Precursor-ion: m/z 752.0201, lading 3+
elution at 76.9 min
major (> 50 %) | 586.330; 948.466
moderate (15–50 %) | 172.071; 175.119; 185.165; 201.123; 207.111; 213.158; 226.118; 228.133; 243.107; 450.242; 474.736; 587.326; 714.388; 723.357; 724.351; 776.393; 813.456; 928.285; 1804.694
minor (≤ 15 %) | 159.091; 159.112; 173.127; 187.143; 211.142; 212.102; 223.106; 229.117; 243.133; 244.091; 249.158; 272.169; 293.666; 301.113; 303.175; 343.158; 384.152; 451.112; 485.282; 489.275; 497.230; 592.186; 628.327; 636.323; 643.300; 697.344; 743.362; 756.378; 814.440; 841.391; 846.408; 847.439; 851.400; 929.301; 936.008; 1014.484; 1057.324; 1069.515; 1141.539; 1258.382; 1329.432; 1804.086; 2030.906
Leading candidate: NGASALEISYNGEPQSWFQR - 0.99
Modifications: none; Monoisotopic mass: 2253.0451 Da; Precursor mass error: -2.9 ppm; Share of listed intensity explained: 35%; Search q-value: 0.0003; Protein: DNA (cytosine-5)-methyltransferase 1 (DNMT1, P26358); Protein positions: 1379-1398; Observed mass: 2253.038 Da; Order not fixed by the main ion series: N1-G2, S4-E7, S9-E13
Assignments:
159.091 imm W
172.071 b2
175.119 y1
243.107 b3
301.113 internal-NGE
303.175 y2
384.152 b5-NH3
450.242 y3
474.736 y7++
497.230 b6-NH3
636.323 y4
643.300 b7
723.357 y5
756.378 b8
851.400 y6
948.466 y7

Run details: Sample source (organism): Homo sapiens. Sample details: strain: HEK293; material: cell lysate; extract: GFP-Trap affinity pull-down. Protein cleavage by trypsin. Fragmentation was carried out by HCD, with Q Exactive HF-X as the instrument.